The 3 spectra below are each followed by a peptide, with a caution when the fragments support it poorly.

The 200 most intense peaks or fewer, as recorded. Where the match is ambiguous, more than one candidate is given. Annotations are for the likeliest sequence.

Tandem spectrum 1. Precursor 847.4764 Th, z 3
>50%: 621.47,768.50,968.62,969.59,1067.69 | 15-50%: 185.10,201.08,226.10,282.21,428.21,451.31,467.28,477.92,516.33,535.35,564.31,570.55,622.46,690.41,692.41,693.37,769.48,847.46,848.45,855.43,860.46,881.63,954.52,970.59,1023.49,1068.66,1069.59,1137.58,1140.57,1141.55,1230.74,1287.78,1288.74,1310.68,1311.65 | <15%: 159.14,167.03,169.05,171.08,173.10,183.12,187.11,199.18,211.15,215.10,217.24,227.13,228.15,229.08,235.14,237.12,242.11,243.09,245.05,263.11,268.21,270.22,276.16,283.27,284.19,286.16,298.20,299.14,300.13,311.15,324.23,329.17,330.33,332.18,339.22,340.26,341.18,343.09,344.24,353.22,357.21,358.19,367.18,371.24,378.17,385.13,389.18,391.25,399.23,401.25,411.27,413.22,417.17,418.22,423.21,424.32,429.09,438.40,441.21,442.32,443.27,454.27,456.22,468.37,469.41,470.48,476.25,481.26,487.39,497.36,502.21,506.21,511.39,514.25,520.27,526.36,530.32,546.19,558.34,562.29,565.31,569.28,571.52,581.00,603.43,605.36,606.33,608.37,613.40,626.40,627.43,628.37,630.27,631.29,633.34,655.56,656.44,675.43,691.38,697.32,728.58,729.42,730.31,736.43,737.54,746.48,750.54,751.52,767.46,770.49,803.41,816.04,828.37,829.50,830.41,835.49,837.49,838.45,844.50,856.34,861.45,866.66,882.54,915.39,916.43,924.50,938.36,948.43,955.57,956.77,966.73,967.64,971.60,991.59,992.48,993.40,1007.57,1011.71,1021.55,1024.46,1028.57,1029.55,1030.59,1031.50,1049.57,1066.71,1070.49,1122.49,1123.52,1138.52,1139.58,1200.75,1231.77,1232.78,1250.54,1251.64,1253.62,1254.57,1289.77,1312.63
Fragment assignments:
- 968.62: y8
- 768.50: y6
- 621.47: y5
- 1067.69: y9
- 969.59: y8 isotope
- 692.41: b6
- 1287.78: y11
- 769.48: y6 isotope
- 1288.74: y11 isotope
- 1069.59: b9
- 1140.57: b10
- 1068.66: y9 isotope
- 185.10: y1
- 1310.68: b12
- 881.63: y7
- 855.43: b7
- 226.10: b2
- 622.46: y5 isotope
- 954.52: b8
- 564.31: b5
- 1141.55: b10 isotope
- 451.31: b4
- 693.37: b6 isotope
- 1311.65: b12 isotope
- 1230.74: y10
- 603.43: y5-H2O
- 1070.49: b9 isotope
- 1231.77: y10 isotope
- 1123.52: b10-NH3
- 856.34: b7 isotope
- 882.54: y7 isotope
- 565.31: b5 isotope
- 298.20: y2
- 736.43: y13++
- 838.45: b7-NH3
- 1253.62: b11
- 411.27: y3
- 751.52: y6-NH3
- 1254.57: b11 isotope
- 750.54: y6-H2O
- 955.57: b8 isotope
Putative IDs:
1) PQPQLQYVDALGYVSLFPLLLR[Label:13C(6)15N(4)]: 99%
PTMs: a heavy SILAC label on R22
Formula: C115[13C]6H188N24[15N]4O31
Calculated mass: 2539.4078 Da
Intensity explained: 40%

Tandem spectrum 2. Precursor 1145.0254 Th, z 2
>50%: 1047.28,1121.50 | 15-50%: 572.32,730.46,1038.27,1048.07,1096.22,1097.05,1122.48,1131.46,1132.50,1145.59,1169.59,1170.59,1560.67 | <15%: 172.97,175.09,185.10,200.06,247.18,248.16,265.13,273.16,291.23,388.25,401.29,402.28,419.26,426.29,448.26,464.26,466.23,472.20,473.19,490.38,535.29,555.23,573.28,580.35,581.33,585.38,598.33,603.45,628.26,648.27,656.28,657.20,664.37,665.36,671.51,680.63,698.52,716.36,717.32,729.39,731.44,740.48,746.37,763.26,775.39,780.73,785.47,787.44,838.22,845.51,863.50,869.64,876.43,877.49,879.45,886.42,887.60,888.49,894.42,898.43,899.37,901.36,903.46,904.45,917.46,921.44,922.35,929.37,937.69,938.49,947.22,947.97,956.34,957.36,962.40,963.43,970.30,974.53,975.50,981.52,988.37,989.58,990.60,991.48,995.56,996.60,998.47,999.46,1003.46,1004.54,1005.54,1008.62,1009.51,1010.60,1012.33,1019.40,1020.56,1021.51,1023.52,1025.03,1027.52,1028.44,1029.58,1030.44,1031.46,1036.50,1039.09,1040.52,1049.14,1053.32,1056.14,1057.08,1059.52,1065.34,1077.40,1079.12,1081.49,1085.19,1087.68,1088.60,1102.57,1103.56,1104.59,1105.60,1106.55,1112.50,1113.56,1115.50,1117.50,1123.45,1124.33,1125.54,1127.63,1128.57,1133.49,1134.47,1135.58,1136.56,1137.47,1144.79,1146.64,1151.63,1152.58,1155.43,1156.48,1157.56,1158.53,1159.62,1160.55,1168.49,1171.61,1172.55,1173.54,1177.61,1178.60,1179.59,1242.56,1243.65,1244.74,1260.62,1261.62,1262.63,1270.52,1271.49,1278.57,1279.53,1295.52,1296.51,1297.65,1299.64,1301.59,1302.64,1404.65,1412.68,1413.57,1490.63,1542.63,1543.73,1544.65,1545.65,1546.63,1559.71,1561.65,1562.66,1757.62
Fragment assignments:
- 1096.22: precursor-H3PO4++
- 490.38: y4
- 603.45: y5
- 291.23: y2
- 466.23: b4
- 1019.40: b8
- 419.26: y3
- 1020.56: b8 isotope
- 448.26: b4-H2O
- 974.53: y8
- 845.51: y7
- 1103.56: y9
- 664.37: b6-H3PO4
- 1168.49: b9-H2O
- 975.50: y8 isotope
- 921.44: b8-H3PO4
- 535.29: b5-H3PO4
Putative IDs:
1) SLK[Label:13C(6)15N(2)]ES[Phospho]EQES[Phospho]EEEILAQK[Label:13C(6)15N(2)]K[Label:13C(6)15N(2)]: 50%
2) S[Phospho]LK[Label:13C(6)15N(2)]ESEQES[Phospho]EEEILAQK[Label:13C(6)15N(2)]K[Label:13C(6)15N(2)]: 45%
These differ only in where the modification sits.

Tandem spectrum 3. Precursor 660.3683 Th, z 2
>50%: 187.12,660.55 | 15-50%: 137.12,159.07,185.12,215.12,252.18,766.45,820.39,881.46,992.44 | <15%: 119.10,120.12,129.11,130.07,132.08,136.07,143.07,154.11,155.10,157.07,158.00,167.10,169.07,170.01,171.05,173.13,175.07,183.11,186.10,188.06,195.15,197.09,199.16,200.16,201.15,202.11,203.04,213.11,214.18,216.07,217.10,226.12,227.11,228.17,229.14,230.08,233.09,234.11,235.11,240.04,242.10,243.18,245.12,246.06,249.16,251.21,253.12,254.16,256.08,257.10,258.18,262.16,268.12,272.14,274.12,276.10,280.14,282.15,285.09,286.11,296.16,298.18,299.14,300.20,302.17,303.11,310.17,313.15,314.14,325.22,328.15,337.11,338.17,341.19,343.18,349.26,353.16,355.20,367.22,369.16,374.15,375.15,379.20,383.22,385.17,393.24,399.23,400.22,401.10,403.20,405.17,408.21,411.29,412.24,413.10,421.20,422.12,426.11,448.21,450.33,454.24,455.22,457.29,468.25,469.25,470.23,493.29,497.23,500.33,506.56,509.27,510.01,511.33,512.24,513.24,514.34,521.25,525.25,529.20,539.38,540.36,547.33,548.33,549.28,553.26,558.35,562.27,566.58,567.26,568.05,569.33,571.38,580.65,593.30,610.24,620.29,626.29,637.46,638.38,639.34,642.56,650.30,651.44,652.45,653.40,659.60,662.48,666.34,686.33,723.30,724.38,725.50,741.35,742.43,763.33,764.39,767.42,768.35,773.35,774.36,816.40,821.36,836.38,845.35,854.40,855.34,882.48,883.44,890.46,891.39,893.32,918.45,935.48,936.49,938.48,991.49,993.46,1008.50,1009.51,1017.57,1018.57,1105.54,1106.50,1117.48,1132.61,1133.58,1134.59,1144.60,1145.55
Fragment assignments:
- 187.12: a2
- 215.12: b2
- 252.18: y2
- 137.12: y1-H2O
- 992.44: y10
- 820.39: y8
- 468.25: y4
- 155.10: y1
- 1105.54: y11
- 567.26: y5
- 993.46: y10 isotope
- 234.11: y2-H2O
- 1106.50: y11 isotope
- 651.44: precursor-H2O++
- 821.36: y8 isotope
- 197.09: b2-H2O
- 469.25: y4 isotope
- 328.15: b3
- 385.17: b4
- 310.17: b3-H2O
- 666.34: y6
Putative IDs:
1) TLLGDGPVVTDPK[Label:13C(6)15N(2)]: 99%
PTMs: a heavy SILAC label on K13
Formula: C52[13C]6H98N12[15N]2O20
Calculated mass: 1318.7224 Da
Intensity explained: 25%

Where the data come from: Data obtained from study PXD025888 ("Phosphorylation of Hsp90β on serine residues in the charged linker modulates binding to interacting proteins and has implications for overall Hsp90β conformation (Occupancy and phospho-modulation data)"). The sample material stems from Homo sapiens. Instrument: Orbitrap Fusion. Fragments were measured at unit resolution, so match them within 0.5 m/z.